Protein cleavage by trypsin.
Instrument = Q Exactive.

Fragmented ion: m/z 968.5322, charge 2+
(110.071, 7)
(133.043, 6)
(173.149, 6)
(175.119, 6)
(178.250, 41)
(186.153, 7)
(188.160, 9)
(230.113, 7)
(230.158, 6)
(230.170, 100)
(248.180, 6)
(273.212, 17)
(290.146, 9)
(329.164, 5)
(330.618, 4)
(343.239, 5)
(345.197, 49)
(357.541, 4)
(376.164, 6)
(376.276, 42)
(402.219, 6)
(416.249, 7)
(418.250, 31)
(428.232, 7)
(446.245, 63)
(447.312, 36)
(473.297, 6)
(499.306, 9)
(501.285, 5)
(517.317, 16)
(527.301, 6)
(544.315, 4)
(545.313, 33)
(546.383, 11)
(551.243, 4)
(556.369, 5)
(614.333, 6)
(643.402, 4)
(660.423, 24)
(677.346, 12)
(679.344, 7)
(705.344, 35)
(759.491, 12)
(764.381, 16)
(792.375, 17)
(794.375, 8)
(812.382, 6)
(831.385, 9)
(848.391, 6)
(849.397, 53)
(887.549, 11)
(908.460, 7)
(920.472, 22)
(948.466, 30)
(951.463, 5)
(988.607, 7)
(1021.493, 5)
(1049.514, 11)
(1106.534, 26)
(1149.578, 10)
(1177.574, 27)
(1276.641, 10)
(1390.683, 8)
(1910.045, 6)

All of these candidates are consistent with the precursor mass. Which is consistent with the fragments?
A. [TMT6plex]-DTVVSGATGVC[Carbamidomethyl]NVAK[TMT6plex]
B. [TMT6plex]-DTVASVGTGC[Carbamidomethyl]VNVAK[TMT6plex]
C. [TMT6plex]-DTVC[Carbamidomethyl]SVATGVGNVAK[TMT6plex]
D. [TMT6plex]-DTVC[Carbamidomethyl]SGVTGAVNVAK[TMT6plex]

Answer: D, [TMT6plex]-DTVC[Carbamidomethyl]SGVTGAVNVAK[TMT6plex]. A count of matched b and y ions gives 9 for A, 11 for B, 11 for C and 19 for D.

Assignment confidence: very high
Fragment assignments: cleaved tag at 230.170, b_2 at 446.245, b_6 at 849.397, b_1 at 345.197, y_1 at 376.276, y_2 at 447.312, b_4 at 705.344, b_3 at 545.313, a_2 at 418.250, b_7 at 948.466, b_10 at 1177.574, b_9 at 1106.534, y_4 at 660.423, a_7 at 920.472, b_5 at 792.375, a_5 at 764.381, a_3 at 517.317, a_4 at 677.346, y_5 at 759.491, y_3 at 546.383, y_7 at 887.549, b_8 at 1049.514, a_10 at 1149.578, b_11 at 1276.641, b_6-H2O at 831.385, b_12 at 1390.683, y_8 at 988.607, int TGA at 230.113, b_2-H2O at 428.232, b_3-H2O at 527.301, immonium C(cam) at 133.043, y_4-NH3 at 643.402